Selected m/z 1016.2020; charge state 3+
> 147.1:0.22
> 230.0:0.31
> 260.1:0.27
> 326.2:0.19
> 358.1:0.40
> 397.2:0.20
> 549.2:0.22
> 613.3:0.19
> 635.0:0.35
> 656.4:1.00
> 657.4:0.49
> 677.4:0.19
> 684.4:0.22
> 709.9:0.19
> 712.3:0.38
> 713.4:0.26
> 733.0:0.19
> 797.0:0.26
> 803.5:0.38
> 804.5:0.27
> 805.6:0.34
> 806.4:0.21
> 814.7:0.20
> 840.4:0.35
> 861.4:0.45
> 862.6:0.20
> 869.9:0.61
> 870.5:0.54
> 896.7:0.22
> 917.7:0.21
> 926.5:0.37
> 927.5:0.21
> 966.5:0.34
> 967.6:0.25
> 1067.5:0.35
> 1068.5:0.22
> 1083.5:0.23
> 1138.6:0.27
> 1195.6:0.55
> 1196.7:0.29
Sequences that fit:
#1 IRQTNVQGGEAGGITQQIGATYFPIDAIK	confident
Modified residues: none
Molecular formula: C134H216N38O43
Calculated monoisotopic mass: 3045.5883 Da
Error: -1.4 ppm
Bonds covered: 15 of 28
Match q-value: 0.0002
Protein match: Eukaryotic translation initiation factor 5B (FUN12, P39730)
Residues: 425-453
Measured neutral mass: 3045.584 Da
Order not fixed by the main ion series: I1-N5, G8-E10, A11-G13, I14-Q16, P24-A27
Annotated peaks: 656.4 -> y6, 869.9 -> b17^2+, 1195.6 -> y11, 657.4 -> y6 13C, 712.3 -> b6, 803.5 -> y7, 926.5 -> b18^2+, 1067.5 -> y9, 635.0 -> b13^2+, 840.4 -> b7, 805.6 -> b16^2+, 966.5 -> y8, 1196.7 -> y11 13C, 260.1 -> y2, 1138.6 -> y10, 797.0 -> b16-H2O^2+, 967.6 -> y8 13C, 1083.5 -> b10, 684.4 -> a6, 147.1 -> y1, 1068.5 -> y9 13C, 613.3 -> b5, 733.0 -> b15-H2O^2+

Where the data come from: The sample originates from Saccharomyces cerevisiae. Sample conditions: material: chromatin fraction. Enzyme used for proteolysis: trypsin. Fragment spectra were generated by HCD and measured on Orbitrap Fusion. MS2 resolution: low (0.5 m/z tolerance).